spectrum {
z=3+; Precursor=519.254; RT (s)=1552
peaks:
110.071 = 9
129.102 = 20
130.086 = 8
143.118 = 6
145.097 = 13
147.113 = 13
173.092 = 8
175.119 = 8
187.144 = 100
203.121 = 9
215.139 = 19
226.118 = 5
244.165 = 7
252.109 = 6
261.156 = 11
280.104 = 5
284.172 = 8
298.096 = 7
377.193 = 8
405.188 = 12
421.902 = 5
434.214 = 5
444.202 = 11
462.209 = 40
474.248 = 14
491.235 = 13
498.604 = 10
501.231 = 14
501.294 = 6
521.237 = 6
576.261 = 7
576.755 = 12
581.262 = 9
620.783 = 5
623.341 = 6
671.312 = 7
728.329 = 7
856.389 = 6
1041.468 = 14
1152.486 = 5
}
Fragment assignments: {"147.11": "y1 +K", "284.17": "y2 +H", "444.20": "y3 +C[+57.0215]", "581.26": "y4 +H", "728.33": "y5 +F", "856.39": "y6 +Q", "1041.47": "y8 +GQ", "521.24": "y8^2+", "620.78": "y10^2+ +AQ", "671.31": "y11^2+ +T", "215.14": "b2 +TL", "129.10": "y1-H2O", "130.09": "y1-NH3", "576.76": "y9-NH3^2+", "187.14": "a2", "145.10": "internal-TA-CO", "173.09": "internal-TA", "298.10": "internal-HC[+57.0215]", "110.07": "imm. H"}
Suggested sequence: TLTAQGQQFHC[+57.0215]HK, probability 99%
Modified residues: carbamidomethylation on C11
Calculated mass: 1554.7361 Da
Explained intensity: 58%
Precursor neutral mass: 1554.740 Da

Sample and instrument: The sample was obtained from Homo sapiens. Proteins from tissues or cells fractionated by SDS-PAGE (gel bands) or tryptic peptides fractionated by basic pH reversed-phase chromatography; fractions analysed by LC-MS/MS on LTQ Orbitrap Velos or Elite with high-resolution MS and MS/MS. Sample conditions: clinical group: histologically normal; time: adult; material: B cells; extract: basic reversed-phase peptide fractionation; method: basic reversed-phase fractionation, LTQ Orbitrap Elite; fraction: 01. For these spectra the fragmentation method was HCD.